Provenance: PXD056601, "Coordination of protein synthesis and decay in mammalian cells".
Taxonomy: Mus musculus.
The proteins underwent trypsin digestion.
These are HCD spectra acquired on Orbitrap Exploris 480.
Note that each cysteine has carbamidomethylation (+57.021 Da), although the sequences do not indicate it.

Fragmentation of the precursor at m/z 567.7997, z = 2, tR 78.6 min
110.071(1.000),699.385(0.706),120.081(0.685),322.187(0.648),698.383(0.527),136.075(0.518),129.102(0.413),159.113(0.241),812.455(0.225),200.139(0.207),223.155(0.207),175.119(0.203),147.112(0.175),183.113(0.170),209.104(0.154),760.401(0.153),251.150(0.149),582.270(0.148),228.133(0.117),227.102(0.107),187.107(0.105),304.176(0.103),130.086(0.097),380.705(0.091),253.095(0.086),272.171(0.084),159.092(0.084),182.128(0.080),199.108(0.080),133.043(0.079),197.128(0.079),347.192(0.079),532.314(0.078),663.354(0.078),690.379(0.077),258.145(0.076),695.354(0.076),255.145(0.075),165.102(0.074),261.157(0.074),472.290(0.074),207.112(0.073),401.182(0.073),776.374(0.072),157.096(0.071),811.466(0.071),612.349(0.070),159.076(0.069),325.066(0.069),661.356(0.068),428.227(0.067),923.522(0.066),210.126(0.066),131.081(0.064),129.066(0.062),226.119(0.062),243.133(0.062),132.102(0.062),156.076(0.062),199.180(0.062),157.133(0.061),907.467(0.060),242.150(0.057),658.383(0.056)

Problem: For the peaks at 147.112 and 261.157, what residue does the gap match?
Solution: The separation is 114.045, consistent with asparagine (N) at residue mass 114.043.

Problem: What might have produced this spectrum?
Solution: QVFPMTAVNK
Certainty: very strong, 99%

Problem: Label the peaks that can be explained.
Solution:
immonium F 120.081
y1-H2O 129.102
y1-NH3 130.086
y1 147.112
a2 200.139
b2-H2O 210.126
b2 228.133
y5-NH3++ 258.145
y2 261.157
y7++ 380.705
y5 532.314
y6 663.354
y7 760.401
y8 907.467
Likely co-fragmented peptide: ALHIPESLPR, charge 2, m/z 566.83; its peaks: y1 175.119, y2 272.171, b3 322.187, y4 472.290, y6 698.383, y7 811.466